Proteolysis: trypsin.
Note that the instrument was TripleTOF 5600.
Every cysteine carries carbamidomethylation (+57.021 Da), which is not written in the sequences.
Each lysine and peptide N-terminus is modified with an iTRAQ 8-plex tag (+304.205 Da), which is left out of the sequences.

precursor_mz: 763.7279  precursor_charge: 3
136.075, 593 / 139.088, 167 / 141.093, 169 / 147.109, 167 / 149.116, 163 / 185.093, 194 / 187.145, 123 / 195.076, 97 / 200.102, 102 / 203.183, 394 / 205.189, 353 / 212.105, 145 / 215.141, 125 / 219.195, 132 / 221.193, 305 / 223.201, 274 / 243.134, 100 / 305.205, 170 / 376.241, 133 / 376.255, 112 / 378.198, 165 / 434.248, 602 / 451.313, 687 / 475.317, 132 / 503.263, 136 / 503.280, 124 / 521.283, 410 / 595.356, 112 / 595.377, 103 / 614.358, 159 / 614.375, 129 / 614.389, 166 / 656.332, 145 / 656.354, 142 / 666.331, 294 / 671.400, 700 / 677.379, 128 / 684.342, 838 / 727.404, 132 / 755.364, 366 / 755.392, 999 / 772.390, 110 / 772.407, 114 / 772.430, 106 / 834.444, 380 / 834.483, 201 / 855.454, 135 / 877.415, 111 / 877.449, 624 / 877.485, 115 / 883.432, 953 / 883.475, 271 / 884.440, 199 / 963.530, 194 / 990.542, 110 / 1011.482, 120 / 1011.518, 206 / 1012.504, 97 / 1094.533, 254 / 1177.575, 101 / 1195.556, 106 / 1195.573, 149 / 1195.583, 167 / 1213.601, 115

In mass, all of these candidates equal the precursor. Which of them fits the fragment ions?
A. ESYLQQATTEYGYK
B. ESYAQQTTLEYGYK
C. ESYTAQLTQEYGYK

Choice B (ESYAQQTTLEYGYK). Matches among the b and y ions: 7 for A, 11 for B and 7 for C.

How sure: very strong, 99%
Marked peaks: immonium Y 136.08, int AQ 200.10, int LE 243.13, b1 434.25, y1 451.31, b2-H2O 503.28, b2 521.28, y2 614.38, a3 656.35, b3-H2O 666.33, y3 671.40, b3 684.34, b4 755.39, y4 834.48, b5 883.43, b5 isotope 884.44, b6 1011.52, b7-H2O 1094.53, b8-H2O 1195.58, b8 1213.60